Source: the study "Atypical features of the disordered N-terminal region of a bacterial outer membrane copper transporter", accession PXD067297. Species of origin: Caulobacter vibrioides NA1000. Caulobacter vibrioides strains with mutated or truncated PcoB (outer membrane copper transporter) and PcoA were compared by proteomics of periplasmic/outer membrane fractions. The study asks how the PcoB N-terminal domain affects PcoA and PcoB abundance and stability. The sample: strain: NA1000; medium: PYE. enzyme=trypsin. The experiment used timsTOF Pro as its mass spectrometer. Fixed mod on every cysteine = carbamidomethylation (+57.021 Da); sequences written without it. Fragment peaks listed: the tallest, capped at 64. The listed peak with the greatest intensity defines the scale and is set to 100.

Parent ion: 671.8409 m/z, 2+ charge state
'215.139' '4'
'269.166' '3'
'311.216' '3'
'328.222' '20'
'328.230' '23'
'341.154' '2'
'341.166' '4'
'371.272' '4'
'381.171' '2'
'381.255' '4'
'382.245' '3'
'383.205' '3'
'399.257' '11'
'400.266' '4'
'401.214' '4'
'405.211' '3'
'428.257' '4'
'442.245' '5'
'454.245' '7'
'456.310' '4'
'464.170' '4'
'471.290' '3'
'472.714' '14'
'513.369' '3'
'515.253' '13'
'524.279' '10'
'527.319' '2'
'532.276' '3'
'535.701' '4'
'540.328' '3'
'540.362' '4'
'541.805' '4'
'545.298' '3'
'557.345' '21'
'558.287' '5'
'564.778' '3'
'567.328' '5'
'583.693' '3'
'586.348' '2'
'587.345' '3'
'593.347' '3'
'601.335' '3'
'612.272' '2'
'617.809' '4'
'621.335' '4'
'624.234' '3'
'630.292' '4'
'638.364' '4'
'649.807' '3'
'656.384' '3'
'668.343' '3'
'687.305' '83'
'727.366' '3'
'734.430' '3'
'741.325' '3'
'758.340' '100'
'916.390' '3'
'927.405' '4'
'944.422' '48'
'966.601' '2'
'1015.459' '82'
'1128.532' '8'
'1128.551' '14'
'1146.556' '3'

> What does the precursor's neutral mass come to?
Applying (m/z − 1.00728) × 2 yields 1341.667 Da.

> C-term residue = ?
Arginine (R)

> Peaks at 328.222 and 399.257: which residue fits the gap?
The peaks are 71.035 apart, matching alanine (A) with residue mass 71.037.

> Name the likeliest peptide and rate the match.
TLLAWAGDNPER
Assignment confidence: near certain, 99%

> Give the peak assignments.
b2 (215.139) | b3 (328.222) | b4-H2O (381.255) | y3-H2O (383.205) | b4 (399.257) | y3 (401.214) | LAWA internal (442.245) | y8++ (472.714) | y4 (515.253) | y10++ (564.778) | b5-H2O (567.328) | y5-H2O (612.272) | y5 (630.292) | b6-H2O (638.364) | b6 (656.384) | y6 (687.305) | y7-NH3 (741.325) | y7 (758.340) | y8-NH3 (927.405) | y8 (944.422) | y9 (1015.459) | y10 (1128.551)

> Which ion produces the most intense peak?
m/z 758.340 is y7: the last 7 residues (AGDNPER), charge 1+.